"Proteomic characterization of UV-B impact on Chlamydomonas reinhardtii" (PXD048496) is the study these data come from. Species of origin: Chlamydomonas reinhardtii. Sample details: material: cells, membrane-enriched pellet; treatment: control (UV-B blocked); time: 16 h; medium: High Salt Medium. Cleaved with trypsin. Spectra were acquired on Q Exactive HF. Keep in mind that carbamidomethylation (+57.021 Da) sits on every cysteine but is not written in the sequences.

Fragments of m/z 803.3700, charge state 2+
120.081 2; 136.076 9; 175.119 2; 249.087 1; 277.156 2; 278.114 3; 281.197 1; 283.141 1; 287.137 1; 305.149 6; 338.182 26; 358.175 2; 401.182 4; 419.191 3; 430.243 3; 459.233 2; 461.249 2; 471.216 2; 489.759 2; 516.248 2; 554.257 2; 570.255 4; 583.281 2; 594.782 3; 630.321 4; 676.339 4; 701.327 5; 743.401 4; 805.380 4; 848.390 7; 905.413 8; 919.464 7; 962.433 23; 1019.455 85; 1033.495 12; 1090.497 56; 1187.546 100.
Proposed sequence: [Formyl]-LYNPAGGGFFTDYR
Estimated confidence: 80%
Measured neutral mass: 1604.725 Da
Peak labels:
mz,ion
175.12,y1
338.18,y2
554.26,y4
848.39,y6
962.43,y8
1019.46,y9
1090.50,y10
1187.55,y11
305.15,b2
419.19,b3
516.25,b4
701.33,b7
905.41,b9
287.14,b2-H2O
401.18,b3-H2O
570.26,b5-NH3
277.16,a2
278.11,int. YN
283.14,int. NPA
120.08,immonium F
136.08,immonium Y